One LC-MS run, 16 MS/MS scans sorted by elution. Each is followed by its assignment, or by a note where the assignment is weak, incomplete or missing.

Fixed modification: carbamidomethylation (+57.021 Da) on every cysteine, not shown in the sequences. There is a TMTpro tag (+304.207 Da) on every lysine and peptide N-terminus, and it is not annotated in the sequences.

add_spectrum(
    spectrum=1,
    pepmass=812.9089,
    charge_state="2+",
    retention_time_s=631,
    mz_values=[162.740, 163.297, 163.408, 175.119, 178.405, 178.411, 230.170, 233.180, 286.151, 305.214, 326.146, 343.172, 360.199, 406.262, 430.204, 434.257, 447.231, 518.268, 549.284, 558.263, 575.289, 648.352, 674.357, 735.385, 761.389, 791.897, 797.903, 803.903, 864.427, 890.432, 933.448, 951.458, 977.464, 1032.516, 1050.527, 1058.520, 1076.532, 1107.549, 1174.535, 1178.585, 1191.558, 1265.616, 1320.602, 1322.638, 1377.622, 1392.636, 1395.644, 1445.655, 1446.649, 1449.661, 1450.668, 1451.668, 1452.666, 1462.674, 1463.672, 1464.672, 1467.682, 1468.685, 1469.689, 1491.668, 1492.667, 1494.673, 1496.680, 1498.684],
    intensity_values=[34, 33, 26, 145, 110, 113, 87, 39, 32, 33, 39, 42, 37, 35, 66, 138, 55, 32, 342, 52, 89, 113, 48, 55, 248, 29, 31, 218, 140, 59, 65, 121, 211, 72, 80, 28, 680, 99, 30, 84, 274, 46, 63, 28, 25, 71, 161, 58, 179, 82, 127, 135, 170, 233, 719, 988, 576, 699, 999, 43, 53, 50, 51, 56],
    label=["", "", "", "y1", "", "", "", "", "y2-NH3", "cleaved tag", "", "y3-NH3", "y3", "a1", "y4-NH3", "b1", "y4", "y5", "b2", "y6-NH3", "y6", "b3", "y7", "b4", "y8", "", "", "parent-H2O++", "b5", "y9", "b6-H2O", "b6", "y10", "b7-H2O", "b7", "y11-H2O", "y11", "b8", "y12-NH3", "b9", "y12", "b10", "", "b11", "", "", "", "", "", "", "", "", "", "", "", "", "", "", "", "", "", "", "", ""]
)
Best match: EDVSESVGASGQR (confidence 0.99)

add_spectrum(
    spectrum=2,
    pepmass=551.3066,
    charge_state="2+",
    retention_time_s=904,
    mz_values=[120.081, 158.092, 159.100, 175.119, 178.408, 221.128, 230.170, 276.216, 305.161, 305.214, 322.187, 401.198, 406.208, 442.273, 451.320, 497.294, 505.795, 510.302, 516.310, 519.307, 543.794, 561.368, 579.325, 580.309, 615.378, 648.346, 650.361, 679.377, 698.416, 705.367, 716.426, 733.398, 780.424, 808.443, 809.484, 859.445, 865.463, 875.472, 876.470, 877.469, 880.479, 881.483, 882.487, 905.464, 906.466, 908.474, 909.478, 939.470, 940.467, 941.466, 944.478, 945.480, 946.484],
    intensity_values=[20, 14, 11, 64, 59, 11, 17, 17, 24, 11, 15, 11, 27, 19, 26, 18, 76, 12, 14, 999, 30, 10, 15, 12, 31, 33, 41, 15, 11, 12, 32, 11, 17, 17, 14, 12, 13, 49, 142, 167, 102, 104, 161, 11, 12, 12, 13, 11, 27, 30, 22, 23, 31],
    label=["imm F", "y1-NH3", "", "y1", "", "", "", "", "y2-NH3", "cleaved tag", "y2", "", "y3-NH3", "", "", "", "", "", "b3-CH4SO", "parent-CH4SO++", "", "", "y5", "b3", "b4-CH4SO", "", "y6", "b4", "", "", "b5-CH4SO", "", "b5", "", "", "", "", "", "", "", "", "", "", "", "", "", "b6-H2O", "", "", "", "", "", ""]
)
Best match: M(ox)AGVTFR (confidence 0.90)

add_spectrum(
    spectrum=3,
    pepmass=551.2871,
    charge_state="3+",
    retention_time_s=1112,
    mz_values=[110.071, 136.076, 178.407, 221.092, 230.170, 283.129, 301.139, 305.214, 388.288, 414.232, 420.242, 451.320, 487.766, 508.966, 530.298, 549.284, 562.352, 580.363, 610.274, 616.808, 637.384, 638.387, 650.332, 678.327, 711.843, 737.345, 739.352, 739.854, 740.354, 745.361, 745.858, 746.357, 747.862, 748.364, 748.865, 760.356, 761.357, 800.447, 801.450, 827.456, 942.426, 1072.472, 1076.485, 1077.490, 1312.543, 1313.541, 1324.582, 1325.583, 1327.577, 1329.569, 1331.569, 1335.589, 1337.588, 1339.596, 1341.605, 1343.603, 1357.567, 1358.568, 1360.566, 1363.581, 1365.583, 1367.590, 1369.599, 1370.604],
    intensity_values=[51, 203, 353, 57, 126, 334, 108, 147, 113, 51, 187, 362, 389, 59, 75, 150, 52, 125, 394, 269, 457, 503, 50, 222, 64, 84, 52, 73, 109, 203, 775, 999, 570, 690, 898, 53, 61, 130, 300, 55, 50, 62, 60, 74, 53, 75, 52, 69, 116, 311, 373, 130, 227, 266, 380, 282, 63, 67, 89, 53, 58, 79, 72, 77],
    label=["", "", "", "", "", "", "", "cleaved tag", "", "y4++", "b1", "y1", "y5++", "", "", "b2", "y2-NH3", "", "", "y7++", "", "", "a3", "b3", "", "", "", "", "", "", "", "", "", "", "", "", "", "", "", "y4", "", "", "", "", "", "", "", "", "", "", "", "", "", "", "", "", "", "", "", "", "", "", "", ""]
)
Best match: DEEFPEQK with a sodium ion in place of a proton (+21.982 Da) (unlocalised) (confidence 0.40)

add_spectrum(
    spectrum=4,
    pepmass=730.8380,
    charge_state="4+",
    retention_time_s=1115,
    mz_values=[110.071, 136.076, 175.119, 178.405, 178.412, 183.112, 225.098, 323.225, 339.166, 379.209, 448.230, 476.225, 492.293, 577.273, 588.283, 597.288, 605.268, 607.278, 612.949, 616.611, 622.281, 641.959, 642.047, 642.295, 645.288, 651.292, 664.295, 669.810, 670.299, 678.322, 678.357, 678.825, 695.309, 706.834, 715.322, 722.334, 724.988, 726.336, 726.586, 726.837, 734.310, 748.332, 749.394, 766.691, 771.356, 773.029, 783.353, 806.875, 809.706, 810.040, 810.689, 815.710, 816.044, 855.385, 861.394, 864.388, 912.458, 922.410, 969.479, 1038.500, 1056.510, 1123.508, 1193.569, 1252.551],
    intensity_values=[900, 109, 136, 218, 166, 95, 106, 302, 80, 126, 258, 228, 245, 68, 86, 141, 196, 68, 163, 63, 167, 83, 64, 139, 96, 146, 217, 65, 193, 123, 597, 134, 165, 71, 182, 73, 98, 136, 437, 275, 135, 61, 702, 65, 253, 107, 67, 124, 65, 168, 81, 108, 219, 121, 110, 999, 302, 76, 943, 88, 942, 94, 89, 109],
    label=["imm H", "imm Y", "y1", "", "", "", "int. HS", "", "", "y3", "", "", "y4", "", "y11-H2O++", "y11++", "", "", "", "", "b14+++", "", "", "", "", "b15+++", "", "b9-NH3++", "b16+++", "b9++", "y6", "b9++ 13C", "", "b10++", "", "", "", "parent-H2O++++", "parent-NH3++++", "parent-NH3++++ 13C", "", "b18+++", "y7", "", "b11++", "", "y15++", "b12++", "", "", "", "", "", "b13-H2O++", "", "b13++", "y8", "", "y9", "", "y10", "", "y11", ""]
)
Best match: Q(-nh3)VQHEESTEGEADHSGYAGELGFR (confidence 0.35); else QVQ(-nh3)HEESTEGEADHSGYAGELGFR (confidence 0.35)
Too few site-determining ions to place the modification firmly.

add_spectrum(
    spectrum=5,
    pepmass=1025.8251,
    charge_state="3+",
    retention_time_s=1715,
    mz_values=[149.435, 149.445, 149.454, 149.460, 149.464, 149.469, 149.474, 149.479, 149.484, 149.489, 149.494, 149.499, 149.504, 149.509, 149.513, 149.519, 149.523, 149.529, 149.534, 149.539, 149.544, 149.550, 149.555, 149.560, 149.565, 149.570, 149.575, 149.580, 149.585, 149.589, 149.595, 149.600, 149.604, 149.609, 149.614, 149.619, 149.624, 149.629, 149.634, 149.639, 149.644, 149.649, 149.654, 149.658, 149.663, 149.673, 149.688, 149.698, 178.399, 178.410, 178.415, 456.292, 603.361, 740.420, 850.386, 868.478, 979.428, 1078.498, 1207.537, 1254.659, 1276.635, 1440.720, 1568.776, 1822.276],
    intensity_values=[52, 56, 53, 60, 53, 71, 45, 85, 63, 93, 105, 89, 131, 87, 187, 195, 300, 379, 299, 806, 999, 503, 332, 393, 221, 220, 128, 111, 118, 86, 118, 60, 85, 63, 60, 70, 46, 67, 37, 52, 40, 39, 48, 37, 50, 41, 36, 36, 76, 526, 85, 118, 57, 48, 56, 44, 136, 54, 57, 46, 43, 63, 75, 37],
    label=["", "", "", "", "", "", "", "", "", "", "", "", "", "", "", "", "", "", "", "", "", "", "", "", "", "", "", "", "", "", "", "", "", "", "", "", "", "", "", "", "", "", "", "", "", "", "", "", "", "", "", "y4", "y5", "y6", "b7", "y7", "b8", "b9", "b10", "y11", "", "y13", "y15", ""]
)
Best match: SGGDGGDEVEGSGVGAGEGETVQHFPLAR (confidence 0.90)

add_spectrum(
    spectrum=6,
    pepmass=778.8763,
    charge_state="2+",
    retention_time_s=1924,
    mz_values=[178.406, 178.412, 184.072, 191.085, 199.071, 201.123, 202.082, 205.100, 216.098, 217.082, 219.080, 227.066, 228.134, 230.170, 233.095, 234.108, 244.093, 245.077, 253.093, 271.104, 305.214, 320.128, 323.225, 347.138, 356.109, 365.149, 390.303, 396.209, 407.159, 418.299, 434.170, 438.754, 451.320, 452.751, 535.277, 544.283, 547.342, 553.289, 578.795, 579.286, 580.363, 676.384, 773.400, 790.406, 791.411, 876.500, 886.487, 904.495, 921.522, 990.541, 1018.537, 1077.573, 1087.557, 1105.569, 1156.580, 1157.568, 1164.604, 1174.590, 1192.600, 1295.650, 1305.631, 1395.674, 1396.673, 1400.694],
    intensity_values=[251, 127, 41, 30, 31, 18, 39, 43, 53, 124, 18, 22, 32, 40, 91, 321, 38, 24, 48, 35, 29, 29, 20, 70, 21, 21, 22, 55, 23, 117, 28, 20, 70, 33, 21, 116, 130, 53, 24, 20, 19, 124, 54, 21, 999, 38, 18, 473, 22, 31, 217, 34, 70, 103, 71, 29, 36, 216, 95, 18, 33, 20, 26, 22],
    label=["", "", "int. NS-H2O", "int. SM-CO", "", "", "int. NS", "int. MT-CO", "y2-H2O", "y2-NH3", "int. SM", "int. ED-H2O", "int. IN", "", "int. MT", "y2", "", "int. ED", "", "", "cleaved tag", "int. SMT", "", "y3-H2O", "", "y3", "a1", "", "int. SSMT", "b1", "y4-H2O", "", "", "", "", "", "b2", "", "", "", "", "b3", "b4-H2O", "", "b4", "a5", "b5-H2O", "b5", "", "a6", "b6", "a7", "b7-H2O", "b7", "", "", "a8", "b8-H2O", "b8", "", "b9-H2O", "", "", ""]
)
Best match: LEEDINSSMTN (confidence 0.99)

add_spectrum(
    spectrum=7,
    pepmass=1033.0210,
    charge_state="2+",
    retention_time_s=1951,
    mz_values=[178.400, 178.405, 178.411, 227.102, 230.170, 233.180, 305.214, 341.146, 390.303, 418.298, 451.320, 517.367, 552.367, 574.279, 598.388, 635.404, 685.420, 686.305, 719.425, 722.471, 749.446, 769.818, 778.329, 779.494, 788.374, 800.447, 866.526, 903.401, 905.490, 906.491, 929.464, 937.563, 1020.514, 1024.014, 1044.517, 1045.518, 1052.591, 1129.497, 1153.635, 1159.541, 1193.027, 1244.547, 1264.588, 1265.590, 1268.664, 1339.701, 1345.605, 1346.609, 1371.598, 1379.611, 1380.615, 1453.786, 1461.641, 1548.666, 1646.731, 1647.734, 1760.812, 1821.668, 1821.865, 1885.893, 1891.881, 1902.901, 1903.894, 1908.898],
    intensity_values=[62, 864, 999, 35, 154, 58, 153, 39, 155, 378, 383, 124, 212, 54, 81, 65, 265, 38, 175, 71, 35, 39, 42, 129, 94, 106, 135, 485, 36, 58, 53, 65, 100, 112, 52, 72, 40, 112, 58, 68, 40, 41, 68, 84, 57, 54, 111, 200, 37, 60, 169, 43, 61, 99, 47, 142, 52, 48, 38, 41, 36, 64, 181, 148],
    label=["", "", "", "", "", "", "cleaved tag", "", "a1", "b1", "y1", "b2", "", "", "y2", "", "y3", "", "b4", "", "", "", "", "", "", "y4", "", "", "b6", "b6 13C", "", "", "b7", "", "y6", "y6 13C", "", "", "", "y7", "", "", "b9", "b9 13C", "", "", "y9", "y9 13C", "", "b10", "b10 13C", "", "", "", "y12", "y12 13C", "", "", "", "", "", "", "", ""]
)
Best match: IVSDGEDEDDSFK selected as M+1 (confidence 0.99)

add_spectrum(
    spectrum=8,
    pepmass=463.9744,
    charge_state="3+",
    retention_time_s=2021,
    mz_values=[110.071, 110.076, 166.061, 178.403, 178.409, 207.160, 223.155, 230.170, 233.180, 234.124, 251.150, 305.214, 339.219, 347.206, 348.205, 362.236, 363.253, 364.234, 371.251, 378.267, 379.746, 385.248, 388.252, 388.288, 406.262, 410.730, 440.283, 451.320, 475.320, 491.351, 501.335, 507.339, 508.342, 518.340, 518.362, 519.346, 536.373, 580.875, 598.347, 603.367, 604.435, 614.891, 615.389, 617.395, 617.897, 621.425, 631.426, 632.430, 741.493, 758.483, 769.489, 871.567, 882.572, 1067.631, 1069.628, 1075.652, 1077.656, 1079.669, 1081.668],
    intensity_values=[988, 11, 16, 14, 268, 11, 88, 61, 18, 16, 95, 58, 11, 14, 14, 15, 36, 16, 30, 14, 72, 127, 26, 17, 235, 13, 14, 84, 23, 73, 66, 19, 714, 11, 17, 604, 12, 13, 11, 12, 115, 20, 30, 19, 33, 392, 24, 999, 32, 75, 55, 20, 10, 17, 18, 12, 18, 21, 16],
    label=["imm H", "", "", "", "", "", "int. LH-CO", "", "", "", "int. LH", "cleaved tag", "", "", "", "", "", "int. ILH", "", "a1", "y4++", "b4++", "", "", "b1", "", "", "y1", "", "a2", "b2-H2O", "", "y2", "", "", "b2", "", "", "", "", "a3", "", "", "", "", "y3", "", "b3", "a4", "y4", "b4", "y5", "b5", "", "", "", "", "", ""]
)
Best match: TILHLGK (confidence 0.99)

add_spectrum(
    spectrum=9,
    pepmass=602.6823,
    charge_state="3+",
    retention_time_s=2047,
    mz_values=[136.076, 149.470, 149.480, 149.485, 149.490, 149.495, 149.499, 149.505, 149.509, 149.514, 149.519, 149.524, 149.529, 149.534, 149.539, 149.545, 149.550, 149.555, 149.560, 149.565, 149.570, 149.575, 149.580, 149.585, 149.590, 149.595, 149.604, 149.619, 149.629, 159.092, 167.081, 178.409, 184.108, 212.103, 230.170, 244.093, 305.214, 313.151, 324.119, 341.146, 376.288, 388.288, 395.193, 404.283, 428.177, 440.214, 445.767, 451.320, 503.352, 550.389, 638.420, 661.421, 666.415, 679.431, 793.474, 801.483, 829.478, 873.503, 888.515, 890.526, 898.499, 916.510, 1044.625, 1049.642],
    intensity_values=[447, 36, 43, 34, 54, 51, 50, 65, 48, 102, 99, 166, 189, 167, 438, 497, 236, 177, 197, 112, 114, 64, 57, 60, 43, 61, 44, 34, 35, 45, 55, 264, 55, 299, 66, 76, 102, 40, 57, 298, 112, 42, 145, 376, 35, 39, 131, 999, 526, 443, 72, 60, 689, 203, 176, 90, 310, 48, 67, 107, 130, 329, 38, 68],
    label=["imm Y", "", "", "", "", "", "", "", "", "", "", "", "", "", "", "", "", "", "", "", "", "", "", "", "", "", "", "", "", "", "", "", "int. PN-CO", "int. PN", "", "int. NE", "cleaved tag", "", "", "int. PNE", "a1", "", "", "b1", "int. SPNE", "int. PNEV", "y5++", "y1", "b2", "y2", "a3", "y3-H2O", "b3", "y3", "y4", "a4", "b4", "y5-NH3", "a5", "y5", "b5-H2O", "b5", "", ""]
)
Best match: VVYYSPNEVK (confidence 0.99)

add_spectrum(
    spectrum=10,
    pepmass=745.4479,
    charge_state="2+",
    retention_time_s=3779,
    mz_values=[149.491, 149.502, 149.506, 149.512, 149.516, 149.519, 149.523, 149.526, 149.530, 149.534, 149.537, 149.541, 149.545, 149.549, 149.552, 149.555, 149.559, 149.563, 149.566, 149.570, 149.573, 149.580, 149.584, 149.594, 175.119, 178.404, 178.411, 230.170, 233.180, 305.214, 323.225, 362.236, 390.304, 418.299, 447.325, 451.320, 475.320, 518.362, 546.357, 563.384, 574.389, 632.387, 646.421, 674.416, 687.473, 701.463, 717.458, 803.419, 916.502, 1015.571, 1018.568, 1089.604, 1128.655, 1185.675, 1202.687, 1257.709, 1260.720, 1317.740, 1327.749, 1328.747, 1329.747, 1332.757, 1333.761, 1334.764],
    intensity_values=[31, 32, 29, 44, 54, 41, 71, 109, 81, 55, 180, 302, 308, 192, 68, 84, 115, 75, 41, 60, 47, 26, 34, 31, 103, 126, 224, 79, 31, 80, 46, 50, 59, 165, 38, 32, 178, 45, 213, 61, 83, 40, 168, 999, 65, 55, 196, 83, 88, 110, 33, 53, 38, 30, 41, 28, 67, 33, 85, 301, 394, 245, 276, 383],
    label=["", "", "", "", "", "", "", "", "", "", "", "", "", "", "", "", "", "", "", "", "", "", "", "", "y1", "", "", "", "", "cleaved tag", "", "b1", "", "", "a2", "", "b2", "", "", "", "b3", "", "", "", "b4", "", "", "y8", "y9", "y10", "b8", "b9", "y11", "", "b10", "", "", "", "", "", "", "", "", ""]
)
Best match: GIVLGGGCALLR (confidence 0.90)

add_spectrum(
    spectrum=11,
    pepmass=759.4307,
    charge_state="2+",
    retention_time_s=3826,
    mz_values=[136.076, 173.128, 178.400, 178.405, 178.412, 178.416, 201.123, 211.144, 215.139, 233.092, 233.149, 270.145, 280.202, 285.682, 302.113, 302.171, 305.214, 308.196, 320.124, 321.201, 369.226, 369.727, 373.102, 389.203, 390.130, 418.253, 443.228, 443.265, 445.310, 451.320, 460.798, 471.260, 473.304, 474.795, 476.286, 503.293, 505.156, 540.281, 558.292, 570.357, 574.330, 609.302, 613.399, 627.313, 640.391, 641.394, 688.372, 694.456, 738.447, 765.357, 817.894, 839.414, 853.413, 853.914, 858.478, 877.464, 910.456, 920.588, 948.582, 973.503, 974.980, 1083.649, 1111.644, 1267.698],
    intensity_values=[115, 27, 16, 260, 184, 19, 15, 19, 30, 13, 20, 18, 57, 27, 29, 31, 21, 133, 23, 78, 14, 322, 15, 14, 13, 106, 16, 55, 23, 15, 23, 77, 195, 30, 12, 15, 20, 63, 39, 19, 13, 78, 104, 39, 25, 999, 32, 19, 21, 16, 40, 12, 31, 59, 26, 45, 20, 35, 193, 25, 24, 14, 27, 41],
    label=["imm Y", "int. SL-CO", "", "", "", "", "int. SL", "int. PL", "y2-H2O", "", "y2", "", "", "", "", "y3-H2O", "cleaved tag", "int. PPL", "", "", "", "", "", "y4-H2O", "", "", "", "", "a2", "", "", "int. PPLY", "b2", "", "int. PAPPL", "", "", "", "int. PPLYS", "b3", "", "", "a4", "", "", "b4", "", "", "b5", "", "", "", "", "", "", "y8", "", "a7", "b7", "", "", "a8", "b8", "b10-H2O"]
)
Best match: PAPAPPLYSSLT (confidence 0.99)

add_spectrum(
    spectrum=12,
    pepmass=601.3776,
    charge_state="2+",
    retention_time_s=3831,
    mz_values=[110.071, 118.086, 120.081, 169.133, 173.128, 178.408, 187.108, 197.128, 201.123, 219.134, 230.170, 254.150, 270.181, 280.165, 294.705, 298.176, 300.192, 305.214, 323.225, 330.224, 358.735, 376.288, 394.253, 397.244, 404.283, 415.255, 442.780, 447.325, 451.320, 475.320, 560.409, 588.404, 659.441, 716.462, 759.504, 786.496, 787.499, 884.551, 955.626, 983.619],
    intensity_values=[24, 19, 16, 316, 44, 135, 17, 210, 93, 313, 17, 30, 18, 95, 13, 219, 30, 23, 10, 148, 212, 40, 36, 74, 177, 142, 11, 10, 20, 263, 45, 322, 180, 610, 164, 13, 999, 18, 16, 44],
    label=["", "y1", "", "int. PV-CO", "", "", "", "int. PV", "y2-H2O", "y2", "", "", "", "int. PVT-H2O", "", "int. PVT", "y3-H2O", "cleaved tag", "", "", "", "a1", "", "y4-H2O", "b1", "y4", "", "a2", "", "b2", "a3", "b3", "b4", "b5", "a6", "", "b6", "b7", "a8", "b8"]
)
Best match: VAIAGAPVTV (confidence 0.99)

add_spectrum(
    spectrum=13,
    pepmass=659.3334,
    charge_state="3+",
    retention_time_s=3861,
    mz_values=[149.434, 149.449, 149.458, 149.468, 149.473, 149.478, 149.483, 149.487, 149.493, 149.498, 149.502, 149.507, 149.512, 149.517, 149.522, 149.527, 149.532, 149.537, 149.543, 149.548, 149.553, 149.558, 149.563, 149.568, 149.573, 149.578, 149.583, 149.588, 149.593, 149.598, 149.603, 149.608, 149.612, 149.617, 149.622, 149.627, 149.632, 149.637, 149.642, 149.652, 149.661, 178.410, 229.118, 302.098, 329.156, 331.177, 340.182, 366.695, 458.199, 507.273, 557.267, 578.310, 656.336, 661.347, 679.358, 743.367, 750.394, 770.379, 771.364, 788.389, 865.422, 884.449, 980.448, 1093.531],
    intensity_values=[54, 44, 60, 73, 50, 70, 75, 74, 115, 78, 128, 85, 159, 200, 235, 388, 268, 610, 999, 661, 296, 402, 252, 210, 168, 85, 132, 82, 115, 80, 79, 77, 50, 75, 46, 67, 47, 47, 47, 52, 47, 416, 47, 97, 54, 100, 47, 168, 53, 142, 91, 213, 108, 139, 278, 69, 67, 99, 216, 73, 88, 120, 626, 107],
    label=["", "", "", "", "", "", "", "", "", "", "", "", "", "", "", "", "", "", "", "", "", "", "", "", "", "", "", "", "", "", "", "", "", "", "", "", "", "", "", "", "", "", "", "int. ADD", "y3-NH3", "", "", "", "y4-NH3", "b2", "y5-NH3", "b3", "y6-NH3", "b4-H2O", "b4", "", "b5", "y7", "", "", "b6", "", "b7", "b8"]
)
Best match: SDATADDLID(-h2o)VVEGNR (confidence 0.75)

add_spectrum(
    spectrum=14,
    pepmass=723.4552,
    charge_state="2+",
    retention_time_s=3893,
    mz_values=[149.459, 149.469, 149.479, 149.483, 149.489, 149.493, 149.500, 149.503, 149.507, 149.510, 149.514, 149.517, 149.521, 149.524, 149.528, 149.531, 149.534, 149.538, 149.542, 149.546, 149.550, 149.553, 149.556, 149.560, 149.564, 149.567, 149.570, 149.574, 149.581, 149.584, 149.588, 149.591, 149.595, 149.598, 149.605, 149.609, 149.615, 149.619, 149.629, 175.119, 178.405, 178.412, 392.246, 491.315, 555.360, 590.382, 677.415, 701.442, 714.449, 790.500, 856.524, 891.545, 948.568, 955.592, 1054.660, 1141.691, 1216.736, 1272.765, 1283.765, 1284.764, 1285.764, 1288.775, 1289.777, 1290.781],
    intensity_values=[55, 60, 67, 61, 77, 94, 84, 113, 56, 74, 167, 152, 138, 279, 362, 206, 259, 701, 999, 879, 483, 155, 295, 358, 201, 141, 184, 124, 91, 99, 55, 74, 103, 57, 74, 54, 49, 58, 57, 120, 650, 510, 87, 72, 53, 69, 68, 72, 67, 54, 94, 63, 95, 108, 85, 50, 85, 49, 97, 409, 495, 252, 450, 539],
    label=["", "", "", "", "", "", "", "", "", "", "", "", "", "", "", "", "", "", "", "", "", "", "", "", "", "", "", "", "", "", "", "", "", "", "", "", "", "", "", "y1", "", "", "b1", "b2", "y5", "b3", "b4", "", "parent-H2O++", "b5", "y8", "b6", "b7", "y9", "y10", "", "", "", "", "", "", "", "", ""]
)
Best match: SVVSITGPLIR (confidence 0.90)

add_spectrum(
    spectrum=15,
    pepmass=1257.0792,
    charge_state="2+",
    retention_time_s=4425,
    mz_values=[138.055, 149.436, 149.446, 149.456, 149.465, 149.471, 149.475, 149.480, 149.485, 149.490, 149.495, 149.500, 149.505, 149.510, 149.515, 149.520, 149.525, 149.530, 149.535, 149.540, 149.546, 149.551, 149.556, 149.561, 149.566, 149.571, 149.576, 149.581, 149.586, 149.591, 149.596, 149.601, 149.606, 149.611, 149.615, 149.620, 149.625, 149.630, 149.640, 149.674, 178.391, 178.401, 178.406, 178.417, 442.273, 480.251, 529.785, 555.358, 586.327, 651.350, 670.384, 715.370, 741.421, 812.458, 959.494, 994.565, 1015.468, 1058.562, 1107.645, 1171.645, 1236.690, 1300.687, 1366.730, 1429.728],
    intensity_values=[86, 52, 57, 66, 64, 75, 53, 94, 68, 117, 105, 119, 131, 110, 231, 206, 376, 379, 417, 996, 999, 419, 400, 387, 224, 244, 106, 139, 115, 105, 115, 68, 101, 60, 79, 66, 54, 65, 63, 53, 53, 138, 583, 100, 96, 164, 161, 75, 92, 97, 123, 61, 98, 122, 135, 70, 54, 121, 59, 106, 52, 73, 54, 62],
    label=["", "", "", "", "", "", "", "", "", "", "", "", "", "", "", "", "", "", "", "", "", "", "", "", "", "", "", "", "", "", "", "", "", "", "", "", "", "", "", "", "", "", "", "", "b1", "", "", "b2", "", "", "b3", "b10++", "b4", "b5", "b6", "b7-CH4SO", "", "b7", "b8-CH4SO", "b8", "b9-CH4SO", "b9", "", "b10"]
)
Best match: HIDAAM(ox)VLEECAQDYEEAV (confidence 0.90)

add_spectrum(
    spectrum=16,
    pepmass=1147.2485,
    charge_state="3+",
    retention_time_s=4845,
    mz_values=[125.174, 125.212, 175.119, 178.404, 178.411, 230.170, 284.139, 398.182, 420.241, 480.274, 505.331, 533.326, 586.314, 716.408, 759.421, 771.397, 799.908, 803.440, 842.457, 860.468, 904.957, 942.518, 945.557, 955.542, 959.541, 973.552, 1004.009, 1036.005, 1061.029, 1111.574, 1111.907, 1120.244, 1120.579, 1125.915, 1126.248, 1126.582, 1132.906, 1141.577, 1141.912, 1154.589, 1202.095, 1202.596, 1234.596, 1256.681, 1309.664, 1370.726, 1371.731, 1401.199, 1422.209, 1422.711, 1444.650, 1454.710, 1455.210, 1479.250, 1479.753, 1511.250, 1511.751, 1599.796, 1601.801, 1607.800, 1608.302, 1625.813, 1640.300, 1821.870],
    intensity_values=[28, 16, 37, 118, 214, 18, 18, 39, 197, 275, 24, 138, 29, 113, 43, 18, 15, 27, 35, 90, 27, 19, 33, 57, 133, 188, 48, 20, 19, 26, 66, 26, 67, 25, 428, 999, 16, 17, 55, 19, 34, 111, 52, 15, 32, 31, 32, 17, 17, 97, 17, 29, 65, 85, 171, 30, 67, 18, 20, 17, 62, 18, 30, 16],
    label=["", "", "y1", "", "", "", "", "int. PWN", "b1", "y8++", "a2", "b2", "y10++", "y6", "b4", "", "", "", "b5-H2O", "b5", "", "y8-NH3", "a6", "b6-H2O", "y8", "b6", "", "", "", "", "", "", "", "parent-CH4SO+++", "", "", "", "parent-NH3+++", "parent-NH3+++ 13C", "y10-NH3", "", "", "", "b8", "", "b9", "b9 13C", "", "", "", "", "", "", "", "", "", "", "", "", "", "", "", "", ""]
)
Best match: DLPETIPWNPTPSM(ox)GGPGTPDSRPPFLSR (confidence 0.70); else DLPETIPWNPTPSMGGP(ox)GTPDSRPPFLSR (confidence 0.15)
Too few site-determining ions to place the modification firmly.

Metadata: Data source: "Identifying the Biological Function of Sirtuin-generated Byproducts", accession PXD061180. Biological source: Homo sapiens. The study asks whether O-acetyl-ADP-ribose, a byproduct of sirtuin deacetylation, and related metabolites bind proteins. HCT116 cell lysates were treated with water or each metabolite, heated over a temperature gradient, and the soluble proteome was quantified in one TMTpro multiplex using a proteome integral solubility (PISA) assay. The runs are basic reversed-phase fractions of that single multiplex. Conditions of this sample: strain: HCT116; material: cell lysate; extract: soluble fraction after 48-58 °C heat gradient; multiplexed treatments: water control, O-acetyl-ADP-ribose, ADP-ribose, nicotinamide, NAD, AMP (1 mM each). Peptides were generated by digestion with trypsin. Data were collected with HCD fragmentation on Orbitrap Fusion Lumos.